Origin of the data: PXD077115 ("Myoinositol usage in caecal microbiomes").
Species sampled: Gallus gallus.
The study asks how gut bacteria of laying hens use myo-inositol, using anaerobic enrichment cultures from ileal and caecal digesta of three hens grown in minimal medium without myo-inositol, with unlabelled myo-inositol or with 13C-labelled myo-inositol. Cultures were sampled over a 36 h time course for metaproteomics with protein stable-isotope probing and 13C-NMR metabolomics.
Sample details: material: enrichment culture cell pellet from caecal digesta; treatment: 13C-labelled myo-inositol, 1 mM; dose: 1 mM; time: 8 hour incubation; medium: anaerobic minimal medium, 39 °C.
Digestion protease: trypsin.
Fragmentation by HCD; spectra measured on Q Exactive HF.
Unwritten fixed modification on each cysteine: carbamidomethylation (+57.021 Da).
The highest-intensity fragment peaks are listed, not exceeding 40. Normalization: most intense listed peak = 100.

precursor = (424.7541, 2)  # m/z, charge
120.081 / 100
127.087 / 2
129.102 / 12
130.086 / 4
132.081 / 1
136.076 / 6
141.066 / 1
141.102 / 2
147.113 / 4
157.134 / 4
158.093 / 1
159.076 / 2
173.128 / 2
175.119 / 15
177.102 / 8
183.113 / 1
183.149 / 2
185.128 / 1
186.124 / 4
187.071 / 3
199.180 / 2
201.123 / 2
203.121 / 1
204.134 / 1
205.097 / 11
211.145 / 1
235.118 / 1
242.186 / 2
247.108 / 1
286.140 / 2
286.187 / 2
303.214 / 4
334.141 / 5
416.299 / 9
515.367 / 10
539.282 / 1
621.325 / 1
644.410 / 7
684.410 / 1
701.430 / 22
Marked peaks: 120.081 imm. F; 701.430 y6; 175.119 y1; 205.097 b2; 515.367 y4; 416.299 y3; 177.102 a2; 644.410 y5; 334.141 b3; 303.214 y2; 187.071 GE internal; 286.140 GEV internal; 159.076 GE-CO internal; 242.186 LK internal; 286.187 y2-NH3; 684.410 y6-NH3; 158.093 y1-NH3
Putative peptide: FGEVLKR, probability 99%
Calculated monoisotopic mass: 847.4916 Da
Bonds covered: 6 of 6
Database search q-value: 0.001
Measured neutral mass: 847.494 Da
Order taken from the database: none